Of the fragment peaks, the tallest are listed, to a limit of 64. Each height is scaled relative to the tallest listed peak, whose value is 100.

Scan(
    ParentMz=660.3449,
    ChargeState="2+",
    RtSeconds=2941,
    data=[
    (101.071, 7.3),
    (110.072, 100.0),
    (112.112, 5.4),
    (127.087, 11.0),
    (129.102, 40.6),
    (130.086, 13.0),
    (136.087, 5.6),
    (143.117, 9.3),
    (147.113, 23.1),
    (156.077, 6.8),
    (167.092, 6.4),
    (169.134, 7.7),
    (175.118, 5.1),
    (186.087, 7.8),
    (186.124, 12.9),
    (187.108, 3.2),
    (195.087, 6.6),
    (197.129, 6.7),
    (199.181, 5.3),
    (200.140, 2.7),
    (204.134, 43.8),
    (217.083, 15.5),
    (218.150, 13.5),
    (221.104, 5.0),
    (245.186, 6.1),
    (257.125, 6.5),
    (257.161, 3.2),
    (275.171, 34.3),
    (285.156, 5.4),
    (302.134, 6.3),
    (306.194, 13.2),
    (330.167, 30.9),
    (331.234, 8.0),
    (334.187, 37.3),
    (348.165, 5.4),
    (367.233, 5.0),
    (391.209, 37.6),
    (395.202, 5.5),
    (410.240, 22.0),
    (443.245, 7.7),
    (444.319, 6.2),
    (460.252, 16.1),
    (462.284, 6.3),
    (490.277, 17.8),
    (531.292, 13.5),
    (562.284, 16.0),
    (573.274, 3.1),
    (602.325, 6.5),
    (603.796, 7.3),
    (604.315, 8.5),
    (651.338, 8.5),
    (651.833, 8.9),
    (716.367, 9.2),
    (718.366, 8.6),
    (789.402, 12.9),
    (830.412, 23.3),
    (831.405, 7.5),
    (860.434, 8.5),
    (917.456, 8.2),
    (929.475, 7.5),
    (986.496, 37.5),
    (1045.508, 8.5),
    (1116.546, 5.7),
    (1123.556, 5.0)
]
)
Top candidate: (+26)-LGHGVNNAAGQAGK (prob. 0.85)
PTMs: an acetaldehyde adduct on the N-terminus
Matched intensity: 77%
Cleavages seen: 12 of 13
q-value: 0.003
Protein: Isoform 2 of Suprabasin (SBSN, Q6UWP8-2)
Residues: 115-128
Matched peaks: 101.07: Q immonium, 110.07: H immonium, 112.11: a1, 129.10: y1-H2O, 130.09: y1-NH3, 147.11: y1, 167.09: GH-CO internal, 169.13: a2, 186.09: NA internal, 186.12: y2-H2O, 187.11: y2-NH3, 195.09: GH internal, 197.13: b2, 204.13: y2, 257.13: NAA internal, 257.16: y3-H2O, 275.17: y3, 306.19: a3, 334.19: b3, 391.21: b4, 395.20: b8++, 460.25: y5, 462.28: a5, 490.28: b5, 531.29: y6, 562.28: y12++, 602.33: y7, 604.32: b6, 651.34: prec-H2O++, 651.83: prec-NH3++, 716.37: y8, 718.37: b7, 789.40: b8, 830.41: y9, 860.43: b9, 917.46: b10, 929.48: y10, 986.50: y11, 1045.51: b11, 1116.55: b12, 1123.56: y12

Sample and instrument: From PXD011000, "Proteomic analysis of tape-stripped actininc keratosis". The sample originates from Homo sapiens. The study evaluates tape stripping of the stratum corneum as a non-invasive way to profile the skin proteome in actinic keratosis. Tape strips from lesional and normal skin of five patients were analysed by label-free LC-MS/MS, each in two technical replicate injections. Sample conditions: material: skin stratum corneum (tape strip); clinical group: normal skin. The digestion used trypsin. Fragmentation was carried out by HCD, with Q Exactive as the instrument.